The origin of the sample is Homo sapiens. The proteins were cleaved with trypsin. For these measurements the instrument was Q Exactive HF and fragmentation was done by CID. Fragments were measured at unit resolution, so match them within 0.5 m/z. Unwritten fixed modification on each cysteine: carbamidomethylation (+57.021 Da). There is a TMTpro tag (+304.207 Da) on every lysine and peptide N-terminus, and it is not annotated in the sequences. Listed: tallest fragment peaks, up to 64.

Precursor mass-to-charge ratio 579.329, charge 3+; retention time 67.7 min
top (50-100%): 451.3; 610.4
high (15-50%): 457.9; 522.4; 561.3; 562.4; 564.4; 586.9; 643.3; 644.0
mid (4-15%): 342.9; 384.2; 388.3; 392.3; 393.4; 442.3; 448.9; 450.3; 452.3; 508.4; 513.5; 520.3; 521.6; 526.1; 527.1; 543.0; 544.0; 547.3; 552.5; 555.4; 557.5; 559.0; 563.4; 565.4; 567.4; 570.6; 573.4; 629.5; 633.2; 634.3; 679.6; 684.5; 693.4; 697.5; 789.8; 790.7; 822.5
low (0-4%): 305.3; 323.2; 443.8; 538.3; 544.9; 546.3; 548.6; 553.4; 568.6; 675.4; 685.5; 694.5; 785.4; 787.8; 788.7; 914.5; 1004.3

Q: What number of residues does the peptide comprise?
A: 9 amino acid residues.

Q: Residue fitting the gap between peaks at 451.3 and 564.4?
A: Gap: 113.1 | Match: leucine or isoleucine (L/I) | Residue mass: 113.1

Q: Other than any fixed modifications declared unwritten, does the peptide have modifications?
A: Modifications to report: none.

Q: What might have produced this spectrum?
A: HLETEEELK
Estimated probability: 99%
Alternative assignments: none found

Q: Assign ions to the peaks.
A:
442.3 b(1)
448.9 b(5)-H2O(2+)
451.3 y(1)
452.3 y(1) M+1
457.9 b(5)(2+)
522.4 b(6)(2+)
555.4 b(2)
564.4 y(2)
565.4 y(2) M+1
586.9 b(7)(2+)
643.3 b(8)(2+)
675.4 y(3)-H2O
684.5 b(3)
685.5 b(3) M+1
693.4 y(3)
694.5 y(3) M+1
785.4 b(4)
822.5 y(4)
914.5 b(5)

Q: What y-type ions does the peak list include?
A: y1, y2, y3 and y4.

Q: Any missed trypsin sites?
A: No.

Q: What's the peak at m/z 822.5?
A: The signal at m/z 822.5 corresponds to y(4), namely the last 4 residues (EELK), charge 1+.